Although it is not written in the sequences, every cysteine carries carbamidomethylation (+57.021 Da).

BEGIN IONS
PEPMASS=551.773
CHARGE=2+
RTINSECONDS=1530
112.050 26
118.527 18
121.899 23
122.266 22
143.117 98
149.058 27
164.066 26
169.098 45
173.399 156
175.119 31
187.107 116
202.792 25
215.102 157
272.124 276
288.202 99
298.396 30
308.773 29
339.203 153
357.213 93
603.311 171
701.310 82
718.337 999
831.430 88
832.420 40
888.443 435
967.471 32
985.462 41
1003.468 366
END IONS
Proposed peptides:
#1 VDGLN(deam)GQ(deam)ELR (0.99)
Chemical formula: C45H75N13O19 | Monoisotopic mass: 1101.5302 Da | Explained intensity: 75% | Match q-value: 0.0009 | Source protein: Alanine--tRNA ligase (alaS, A0A0D8FXD1)
Peak labels:
175.119  y1
288.202  y2
603.311  y5
718.337  y6
888.443  y8
1003.468  y9
215.102  b2
272.124  b3
701.310  y6-NH3
985.462  y9-H2O
187.107  a2

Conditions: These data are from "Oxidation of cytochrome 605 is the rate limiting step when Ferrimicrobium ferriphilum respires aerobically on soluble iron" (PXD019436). The sample is from Ferrimicrobium acidiphilum DSM 19497. Sample details: run type: fraction series; strain: DSM 19497; material: cells; fraction: basic reverse phase fraction 12. Proteolysis was carried out with trypsin. The measurements used Orbitrap Fusion as the mass spectrometer and HCD for fragmentation.